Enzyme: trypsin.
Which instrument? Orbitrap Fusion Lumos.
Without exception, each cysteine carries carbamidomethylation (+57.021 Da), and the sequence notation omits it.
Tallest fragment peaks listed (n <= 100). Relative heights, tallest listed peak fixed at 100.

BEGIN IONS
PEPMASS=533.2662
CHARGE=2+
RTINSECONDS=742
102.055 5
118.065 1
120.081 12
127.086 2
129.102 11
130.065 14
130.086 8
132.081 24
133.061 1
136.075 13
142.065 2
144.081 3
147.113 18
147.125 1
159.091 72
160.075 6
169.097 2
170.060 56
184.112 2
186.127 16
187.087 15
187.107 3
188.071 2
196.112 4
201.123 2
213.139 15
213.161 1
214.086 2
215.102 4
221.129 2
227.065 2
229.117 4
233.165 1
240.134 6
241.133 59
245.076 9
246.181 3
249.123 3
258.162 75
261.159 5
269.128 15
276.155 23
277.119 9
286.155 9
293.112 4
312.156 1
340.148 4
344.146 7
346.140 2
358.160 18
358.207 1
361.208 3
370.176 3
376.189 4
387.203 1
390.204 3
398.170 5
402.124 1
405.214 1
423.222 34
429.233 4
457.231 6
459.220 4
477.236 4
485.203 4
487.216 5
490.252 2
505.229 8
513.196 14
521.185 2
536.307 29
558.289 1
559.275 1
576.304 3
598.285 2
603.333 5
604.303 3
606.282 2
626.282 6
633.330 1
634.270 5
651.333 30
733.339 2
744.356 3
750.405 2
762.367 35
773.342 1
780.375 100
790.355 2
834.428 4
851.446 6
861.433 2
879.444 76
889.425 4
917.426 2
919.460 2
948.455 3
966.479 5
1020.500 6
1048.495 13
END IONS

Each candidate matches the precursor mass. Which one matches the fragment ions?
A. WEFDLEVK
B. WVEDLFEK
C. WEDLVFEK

Candidate B: WVEDLFEK.

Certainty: 99%
Marked peaks: imm. E at 102.055 | imm. F at 120.081 | y1-H2O+ at 129.102 | y1-NH3+ at 130.086 | y1+ at 147.113 | imm. W at 159.091 | internal VE-CO at 201.123 | internal ED-H2O at 227.065 | internal VE at 229.117 | internal LF-CO at 233.165 | internal ED at 245.076 | internal FE-CO at 249.123 | a2+ at 258.162 | internal LF at 261.159 | y2+ at 276.155 | internal FE at 277.119 | b2+ at 286.155 | internal EDL-H2O at 340.148 | internal VED at 344.146 | internal EDL at 358.160 | internal DLF at 376.189 | a3+ at 387.203 | internal LFE at 390.204 | y3-H2O+ at 405.214 | y3+ at 423.222 | internal VEDL at 457.231 | internal EDLF at 505.229 | y4+ at 536.307 | y5+ at 651.333 | y6-H2O+ at 762.367 | y6+ at 780.375 | y7-H2O+ at 861.433 | y7+ at 879.444